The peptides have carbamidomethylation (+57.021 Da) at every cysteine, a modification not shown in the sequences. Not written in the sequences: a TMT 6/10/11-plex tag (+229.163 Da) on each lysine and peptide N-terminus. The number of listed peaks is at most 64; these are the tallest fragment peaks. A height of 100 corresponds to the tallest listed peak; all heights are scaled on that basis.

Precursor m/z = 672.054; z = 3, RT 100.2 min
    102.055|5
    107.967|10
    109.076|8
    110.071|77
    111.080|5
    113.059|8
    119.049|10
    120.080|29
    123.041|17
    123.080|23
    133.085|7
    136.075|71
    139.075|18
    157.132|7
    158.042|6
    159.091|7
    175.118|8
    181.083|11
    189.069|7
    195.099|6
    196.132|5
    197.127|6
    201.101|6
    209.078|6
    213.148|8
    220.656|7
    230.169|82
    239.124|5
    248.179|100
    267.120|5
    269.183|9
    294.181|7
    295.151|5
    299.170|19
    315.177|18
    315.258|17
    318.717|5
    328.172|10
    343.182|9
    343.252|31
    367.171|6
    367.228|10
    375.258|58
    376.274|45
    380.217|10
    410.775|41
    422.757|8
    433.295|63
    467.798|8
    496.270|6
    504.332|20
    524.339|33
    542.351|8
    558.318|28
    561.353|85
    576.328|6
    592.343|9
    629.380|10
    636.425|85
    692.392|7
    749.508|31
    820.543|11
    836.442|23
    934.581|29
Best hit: LPPVLANLMGSMGAGK (99%)
Monoisotopic mass: 2013.1521 Da; Matched intensity: 42%; Cleavages seen: 11 of 15; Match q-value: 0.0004; Source protein: Serine/threonine-protein phosphatase 1 regulatory subunit 10 (Ppp1r10, Q80W00); Residues: 554-569; Residues the ladder does not order: P2-V4, L8-M9, G10-S11
Peak identities:
- 636.425: b(4)
- 561.353: y(4)
- 230.169: tag ion
- 433.295: y(2)
- 376.274: y(1)
- 343.252: b(1)
- 749.508: b(5)
- 934.581: b(7)
- 836.442: y(7)
- 504.332: y(3)
- 299.170: internal-LAN
- 315.258: a(1)
- 820.543: b(6)
- 592.343: internal-PPVLAN
- 692.392: y(5)
- 294.181: internal-PPV

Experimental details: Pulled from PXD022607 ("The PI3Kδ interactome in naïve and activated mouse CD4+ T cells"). Organism(s): Mus musculus. Recorded for this sample: material: CD4+ T cell blasts; extract: streptavidin affinity purification; mixed: p110δ-AviTag vs control pull-down, unstimulated vs TCR-stimulated. Protein cleavage by trypsin. The spectra come from Q Exactive Plus, and fragmentation was by HCD.